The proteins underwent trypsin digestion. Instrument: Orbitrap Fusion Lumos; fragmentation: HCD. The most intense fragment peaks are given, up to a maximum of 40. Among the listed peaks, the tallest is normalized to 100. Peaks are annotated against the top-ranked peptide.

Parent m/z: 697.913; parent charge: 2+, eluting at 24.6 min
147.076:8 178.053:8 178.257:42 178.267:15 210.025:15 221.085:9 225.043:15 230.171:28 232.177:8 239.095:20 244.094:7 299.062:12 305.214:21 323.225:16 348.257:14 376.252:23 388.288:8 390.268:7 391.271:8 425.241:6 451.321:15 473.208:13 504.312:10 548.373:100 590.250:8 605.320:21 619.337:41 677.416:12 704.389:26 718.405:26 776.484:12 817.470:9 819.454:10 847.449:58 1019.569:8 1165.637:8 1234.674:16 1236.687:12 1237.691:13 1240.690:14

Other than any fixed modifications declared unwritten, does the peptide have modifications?
Yes, report a TMTpro tag on the N-terminus and a TMTpro tag on K7.

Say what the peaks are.
451.321 y1
548.373 y2
677.416 y3
776.484 y4
1019.569 y6
376.252 b1
504.312 b2
619.337 b3
718.405 b4
847.449 b5
348.257 a1
819.454 a5
244.094 internal QD
305.214 tag ion

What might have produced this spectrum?
1. [+304.2071]-AQDVEPK[+304.2071]	99%

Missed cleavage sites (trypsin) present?
None were missed.

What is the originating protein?
Tensin-1 (Tns1, E9Q0S6), residues 1194 to 1200.